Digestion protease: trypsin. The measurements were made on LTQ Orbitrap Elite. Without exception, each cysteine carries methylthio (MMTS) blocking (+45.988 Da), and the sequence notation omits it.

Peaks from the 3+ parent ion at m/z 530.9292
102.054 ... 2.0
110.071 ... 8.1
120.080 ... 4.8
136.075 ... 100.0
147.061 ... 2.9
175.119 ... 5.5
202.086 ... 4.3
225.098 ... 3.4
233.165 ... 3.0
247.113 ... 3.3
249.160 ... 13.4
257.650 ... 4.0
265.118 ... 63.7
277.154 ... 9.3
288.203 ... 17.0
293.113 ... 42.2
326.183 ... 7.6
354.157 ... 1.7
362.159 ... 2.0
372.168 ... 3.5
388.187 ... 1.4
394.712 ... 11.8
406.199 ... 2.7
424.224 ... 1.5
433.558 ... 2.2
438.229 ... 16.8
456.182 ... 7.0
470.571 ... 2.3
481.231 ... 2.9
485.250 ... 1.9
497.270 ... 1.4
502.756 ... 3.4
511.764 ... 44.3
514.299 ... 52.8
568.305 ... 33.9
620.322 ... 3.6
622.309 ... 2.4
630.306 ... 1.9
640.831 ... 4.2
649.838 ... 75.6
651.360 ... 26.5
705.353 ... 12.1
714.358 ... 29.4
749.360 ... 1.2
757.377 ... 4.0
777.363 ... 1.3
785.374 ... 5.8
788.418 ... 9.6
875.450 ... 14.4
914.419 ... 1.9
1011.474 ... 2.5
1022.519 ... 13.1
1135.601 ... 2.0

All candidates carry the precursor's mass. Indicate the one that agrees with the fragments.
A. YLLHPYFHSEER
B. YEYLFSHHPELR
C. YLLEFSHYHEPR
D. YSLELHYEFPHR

B
Matched b and y ions: 3 for A, 17 for B, 3 for C and 2 for D.

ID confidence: confident
Identified fragments: immonium E at 102.054, immonium H at 110.071, immonium F at 120.080, immonium Y at 136.075, y1 at 175.119, internal-SH at 225.098, internal-YL-CO at 249.160, a2 at 265.118, internal-YL at 277.154, y2 at 288.203, b2 at 293.113, y5(2+) at 326.183, internal-FSH-H2O at 354.157, internal-SHH at 362.159, internal-FSH at 372.168, internal-EYL-H2O at 388.187, y6(2+) at 394.712, internal-EYL at 406.199, internal-YLF at 424.224, y10(3+) at 433.558, y7(2+) at 438.229, b3 at 456.182, internal-LFSH at 485.250, y4-NH3 at 497.270, y8-H2O(2+) at 502.756, y8(2+) at 511.764, y4 at 514.299, y9(2+) at 568.305, y10-H2O(2+) at 640.831, y10(2+) at 649.838, y5 at 651.360, y11-H2O(2+) at 705.353, y11(2+) at 714.358, y6 at 788.418, y7 at 875.450, y8 at 1022.519, y9 at 1135.601